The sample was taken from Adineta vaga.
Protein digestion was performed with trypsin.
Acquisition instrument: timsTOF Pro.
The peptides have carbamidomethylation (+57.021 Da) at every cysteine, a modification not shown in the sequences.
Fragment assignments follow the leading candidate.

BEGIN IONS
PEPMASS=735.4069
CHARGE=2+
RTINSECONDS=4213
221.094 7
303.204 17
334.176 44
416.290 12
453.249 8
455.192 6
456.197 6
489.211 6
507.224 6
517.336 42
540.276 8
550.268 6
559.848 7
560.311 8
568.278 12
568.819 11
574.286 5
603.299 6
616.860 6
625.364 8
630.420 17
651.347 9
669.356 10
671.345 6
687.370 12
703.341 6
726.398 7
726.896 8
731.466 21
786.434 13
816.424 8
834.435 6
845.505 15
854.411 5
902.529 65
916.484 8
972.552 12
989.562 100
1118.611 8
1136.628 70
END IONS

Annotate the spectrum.
221.09 is b2, 303.20 is y3, 334.18 is b3, 416.29 is y4, 517.34 is y5, 550.27 is b5-H2O, 560.31 is y11-NH3 2+, 568.28 is b5, 568.82 is y11 2+, 625.36 is y12 2+, 630.42 is y6, 726.40 is prec-H2O 2+, 726.90 is prec-NH3 2+, 731.47 is y7, 845.51 is y8, 902.53 is y9, 972.55 is y10-NH3, 989.56 is y10, 1118.61 is y11-H2O, 1136.63 is y11

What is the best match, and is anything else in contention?
YGIFSGNTITLVGK
Probability correct: 99%
Alternative assignments: none